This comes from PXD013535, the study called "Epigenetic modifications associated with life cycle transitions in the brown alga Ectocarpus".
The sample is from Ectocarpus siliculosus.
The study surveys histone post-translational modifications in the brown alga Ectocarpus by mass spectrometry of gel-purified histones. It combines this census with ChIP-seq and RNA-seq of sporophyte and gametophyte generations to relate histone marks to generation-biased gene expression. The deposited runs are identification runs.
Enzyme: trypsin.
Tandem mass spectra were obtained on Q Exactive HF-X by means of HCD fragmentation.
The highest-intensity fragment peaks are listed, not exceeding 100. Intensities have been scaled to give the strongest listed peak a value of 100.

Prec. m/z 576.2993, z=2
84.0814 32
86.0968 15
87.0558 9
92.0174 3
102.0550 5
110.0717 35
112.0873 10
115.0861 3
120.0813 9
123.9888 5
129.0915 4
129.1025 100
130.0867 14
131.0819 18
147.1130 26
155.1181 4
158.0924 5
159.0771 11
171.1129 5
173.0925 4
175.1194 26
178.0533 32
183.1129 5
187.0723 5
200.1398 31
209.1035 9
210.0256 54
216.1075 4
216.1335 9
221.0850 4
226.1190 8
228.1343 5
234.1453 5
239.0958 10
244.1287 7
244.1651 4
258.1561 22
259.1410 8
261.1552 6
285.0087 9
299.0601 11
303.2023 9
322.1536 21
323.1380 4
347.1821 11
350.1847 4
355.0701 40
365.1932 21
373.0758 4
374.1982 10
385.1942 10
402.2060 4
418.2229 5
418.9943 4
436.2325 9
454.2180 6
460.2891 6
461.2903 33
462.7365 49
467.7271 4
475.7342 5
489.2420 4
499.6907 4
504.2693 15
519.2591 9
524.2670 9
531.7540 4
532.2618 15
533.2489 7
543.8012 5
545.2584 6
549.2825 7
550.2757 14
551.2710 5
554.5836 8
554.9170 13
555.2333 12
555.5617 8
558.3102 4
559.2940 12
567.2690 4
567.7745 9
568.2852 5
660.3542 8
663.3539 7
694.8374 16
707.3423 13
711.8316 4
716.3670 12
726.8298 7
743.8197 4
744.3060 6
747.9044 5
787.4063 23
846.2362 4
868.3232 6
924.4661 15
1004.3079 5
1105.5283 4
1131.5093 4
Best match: NLHANINNNK (99%)
PTMs: none
Cleavages seen: 7 of 9
Source protein: Uncharacterized protein ycf16 (ycf16, D1J705)
Organism: Ectocarpus siliculosus
Peaks accounted for: 84.08 imm(K-NH3) | 86.10 imm(L/I) | 87.06 a1 | 110.07 imm(H) | 129.10 y1-H2O | 130.09 y1-NH3 | 147.11 y1 | 200.14 a2 | 228.13 b2 | 244.13 y2-NH3 | 261.16 y2 | 347.18 b3-H2O | 365.19 b3 | 418.22 b4-H2O | 436.23 b4 | 454.22 y8-NH3++ | 462.74 y8++ | 489.24 y4 | 532.26 b5-H2O | 533.25 b5-NH3 | 550.28 b5 | 663.35 b6 | 716.37 y6 | 787.41 y7 | 924.47 y8